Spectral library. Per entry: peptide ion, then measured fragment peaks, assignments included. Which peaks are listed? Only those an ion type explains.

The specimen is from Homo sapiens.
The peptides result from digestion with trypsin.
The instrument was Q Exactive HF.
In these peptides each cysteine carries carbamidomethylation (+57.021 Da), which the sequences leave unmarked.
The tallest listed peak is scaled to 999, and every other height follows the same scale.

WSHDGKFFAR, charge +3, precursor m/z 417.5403
BEGIN PEAKS
(110.0715 502) "Imm-H"
(112.0878 95) "Imm-R-NH3"
(120.0810 999) "Imm-F"
(158.0927 106) "y1-NH3"
(159.0913 980) "Imm-W"
(175.1190 967) "y1"
(225.0985 353) "int. SH"
(246.1564 140) "y2"
(253.0920 113) "int. HD"
(393.2249 731) "y3"
(489.2521 87) "y8²⁺"
(540.2935 681) "y4"
(725.4076 281) "y6"
(840.4338 396) "y7"
END PEAKS
Confidence: high, 99%

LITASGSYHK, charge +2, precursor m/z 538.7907
BEGIN PEAKS
(110.0716 313) "Imm-H"
(129.1028 391) "y1-H2O"
(130.0863 63) "y1-NH3"
(136.0755 81) "Imm-Y"
(147.1127 131) "y1"
(199.1802 999) "a2"
(227.1754 263) "b2"
(266.1615 125) "y2-H2O"
(284.1713 265) "y2"
(328.2246 62) "b3"
(591.2874 81) "y5"
(678.3199 332) "y6"
(749.3585 109) "y7"
(832.3975 75) "y8-H2O"
(850.4070 577) "y8"
END PEAKS
Confidence: high, 99%